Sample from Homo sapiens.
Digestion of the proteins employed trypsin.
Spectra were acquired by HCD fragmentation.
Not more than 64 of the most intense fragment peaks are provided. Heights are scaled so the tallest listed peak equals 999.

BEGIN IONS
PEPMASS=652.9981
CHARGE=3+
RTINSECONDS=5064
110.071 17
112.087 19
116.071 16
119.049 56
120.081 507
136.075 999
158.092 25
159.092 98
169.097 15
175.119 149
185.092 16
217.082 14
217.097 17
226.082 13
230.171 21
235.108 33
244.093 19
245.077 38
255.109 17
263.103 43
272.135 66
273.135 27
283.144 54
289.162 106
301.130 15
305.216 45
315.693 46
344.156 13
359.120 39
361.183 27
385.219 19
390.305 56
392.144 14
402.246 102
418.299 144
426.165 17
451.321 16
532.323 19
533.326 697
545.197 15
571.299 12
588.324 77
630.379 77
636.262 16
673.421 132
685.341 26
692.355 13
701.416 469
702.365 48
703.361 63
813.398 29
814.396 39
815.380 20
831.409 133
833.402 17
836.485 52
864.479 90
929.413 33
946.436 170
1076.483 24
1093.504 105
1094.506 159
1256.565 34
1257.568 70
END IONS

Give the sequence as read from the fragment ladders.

Given a precursor m/z of 652.9981 and a charge of 3+, the neutral mass equals 1955.972 Da.

y series, C-terminal residue first, counted from water plus a proton (19.018):
y1 175.119: +156.101 = R
y2 289.162: +114.043 = N
y3 402.246: +113.084 = L/I
y4 588.324: +186.078 = W
y5 702.365: +114.041 = N
y6 831.409: +129.044 = E
y7 946.436: +115.027 = D
y8 1093.504: +147.068 = F
y9 1256.565: +163.061 = Y
End of the y ladder to MH+: 700.41 = a gap that this step does not resolve

b series | from N-terminus | start H+ (1.007):
b1 418.299: +417.292 = L/I with the terminal +304.21
b2 533.326: +115.027 = D
b3 630.379: +97.053 = P
b4 701.416: +71.037 = A
b5 864.479: +163.063 = Y

The peptide assignment is [TMTpro]-IDPAYFDENWLNR, for which the calculated mass is 1955.970 Da. Caveat: nothing in these steps tells L from I.

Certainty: 99%
Peak assignments:
- immonium R-NH3, 112.087
- immonium F, 120.081
- immonium Y, 136.075
- y1-NH3, 158.092
- immonium W, 159.092
- internal PA, 169.097
- y1, 175.119
- internal DE-CO, 217.082
- internal EN-H2O, 226.082
- internal AY, 235.108
- internal EN, 244.093
- internal DE, 245.077
- internal FD, 263.103
- y2-NH3, 272.135
- internal NW-CO, 273.135
- y2, 289.162
- internal NW, 301.130
- whole tag, 305.216
- internal DEN, 359.120
- y3-NH3, 385.219
- a1, 390.305
- internal FDE, 392.144
- y3, 402.246
- b1, 418.299
- internal YFD, 426.165
- b2, 533.326
- internal DENW, 545.197
- y4-NH3, 571.299
- y4, 588.324
- b3, 630.379
- a4, 673.421
- y5-NH3, 685.341
- b4, 701.416
- y5, 702.365
- y6-H2O, 813.398
- y6, 831.409
- a5, 836.485
- b5, 864.479
- y7-NH3, 929.413
- y7, 946.436
- y8-NH3, 1076.483
- y8, 1093.504
- y9, 1256.565